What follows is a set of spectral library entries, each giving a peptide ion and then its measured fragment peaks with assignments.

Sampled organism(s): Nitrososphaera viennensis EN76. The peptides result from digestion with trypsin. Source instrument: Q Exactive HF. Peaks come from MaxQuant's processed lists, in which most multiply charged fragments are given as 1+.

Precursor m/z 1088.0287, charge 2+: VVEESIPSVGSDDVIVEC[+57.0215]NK
158.83 2
158.96 8
169.52 2
171.15 5 a(2)
199.14 5 b(2)
229.12 5 internal VE
241.08 2 internal EE-18
250.00 2
259.09 5 internal EE
282.18 5
288.12 3
303.88 4
312.15 2
328.11 9 internal EES-18
328.19 7 b(3)
346.12 5 internal EES
358.16 5 internal VEE
360.52 2
364.71 2
381.25 9
411.22 3
421.19 5 y(3)
427.18 5
429.24 2 a(4)
441.20 4
457.23 4 b(4)
498.25 2
510.29 8
526.25 16 b(5)-18
540.27 7
544.26 9 b(5)
550.23 6 y(4)
558.28 4
611.34 3
639.33 6 b(6)-18
649.30 11 y(5)
657.34 2 b(6)
757.33 5
762.39 9 y(6)
861.44 2 y(7)
870.42 3
969.49 4
1066.47 3
1079.99 2
1235.55 18 y(11)
1421.66 4 y(13)
1500.69 3 y(14)-18
1502.69 3
1518.50 3
1518.71 100 y(14)
1562.53 2
1617.25 2
Probability correct: 0.99

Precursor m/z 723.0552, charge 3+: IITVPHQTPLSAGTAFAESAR
157.13 7
159.08 5 internal SA
173.13 5 internal TV-28
175.12 10 y(1)
183.15 6 internal PL-28
185.13 16
186.12 11
187.14 5 internal IT-28
191.12 5
197.13 5 internal VP
199.18 78 a(2)
201.12 5 internal TV
207.12 4 internal PH-28
210.58 4
211.14 4 internal PL
212.10 10
214.12 12
215.14 7 internal IT
227.18 40 b(2)
228.13 5
235.12 28 internal PH
310.21 22 b(3)-18
328.22 21 b(3)
333.19 15 y(3)
343.16 7
363.18 14 internal PHQ
395.17 6
409.28 7 b(4)-18
447.22 4
461.23 8
462.23 21 y(4)
464.22 21 internal PHQT
466.24 11
482.22 7
491.26 5
506.22 4
509.27 4
524.23 4
533.27 43 y(5)
563.29 6
581.27 6
600.31 26
617.27 4
621.72 7
664.34 13
674.36 16 internal PHQTPL
680.33 100 y(6)
694.35 15
710.34 5
715.29 6
743.38 11
751.37 53 y(7)
761.39 7
772.43 43 b(7)-17
814.41 8
823.39 6
832.43 5
834.41 10 y(8)-18
846.49 7
852.42 32 y(8)
874.48 12
880.42 19
889.45 5
890.52 9
891.42 22 y(9)-18
891.51 4
909.44 82 y(9)
943.50 10
972.49 5
980.48 25 y(10)
992.48 17
994.45 6
1002.56 10
1015.54 11
1049.50 18 y(11)-18
1067.51 39 y(11)
1074.48 6
1089.56 4
1091.51 52
1100.64 10 b(10)
1105.57 11
1131.50 8
1148.53 71
1169.66 8 b(11)-18
1219.61 12
1234.61 10
1259.63 14 y(13)-18
1261.62 23
1277.65 47 y(13)
1361.68 4
1378.70 21 y(14)
1426.57 16
1444.58 15
1446.58 22
1506.75 14 y(15)
1643.81 9 y(16)
1722.85 47 y(17)-18
1740.87 67 y(17)
1923.95 18 y(19)-17
1940.97 11 y(19)
Probability correct: 0.99